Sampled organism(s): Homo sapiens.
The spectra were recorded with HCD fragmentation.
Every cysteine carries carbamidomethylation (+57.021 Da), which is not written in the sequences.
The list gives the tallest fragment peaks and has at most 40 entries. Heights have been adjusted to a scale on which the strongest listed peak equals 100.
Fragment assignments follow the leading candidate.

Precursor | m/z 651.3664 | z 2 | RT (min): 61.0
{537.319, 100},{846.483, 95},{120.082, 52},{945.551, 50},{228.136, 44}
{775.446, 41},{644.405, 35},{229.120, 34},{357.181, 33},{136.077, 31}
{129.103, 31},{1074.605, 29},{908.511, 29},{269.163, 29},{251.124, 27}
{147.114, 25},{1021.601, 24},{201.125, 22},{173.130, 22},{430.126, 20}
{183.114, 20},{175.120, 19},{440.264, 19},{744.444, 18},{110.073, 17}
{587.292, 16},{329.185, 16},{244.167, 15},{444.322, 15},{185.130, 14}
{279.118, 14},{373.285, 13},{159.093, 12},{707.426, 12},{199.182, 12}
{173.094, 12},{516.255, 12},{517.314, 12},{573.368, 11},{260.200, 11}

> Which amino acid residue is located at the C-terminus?
Lysine (K)

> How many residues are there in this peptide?
13 residues in total.

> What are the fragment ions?
* 147.114 = y1
* 260.200 = y2
* 373.285 = y3
* 444.322 = y4
* 573.368 = y5
* 644.405 = y6
* 775.446 = y7
* 846.483 = y8
* 945.551 = y9
* 1074.605 = y10
* 228.136 = b3
* 357.181 = b4
* 129.103 = y1-H2O
* 329.185 = a4

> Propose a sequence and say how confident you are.
GAVEVAMAEALIK (almost certain)

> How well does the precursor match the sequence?
The m/z should be 651.3603 in theory, so the error is +9.3 ppm.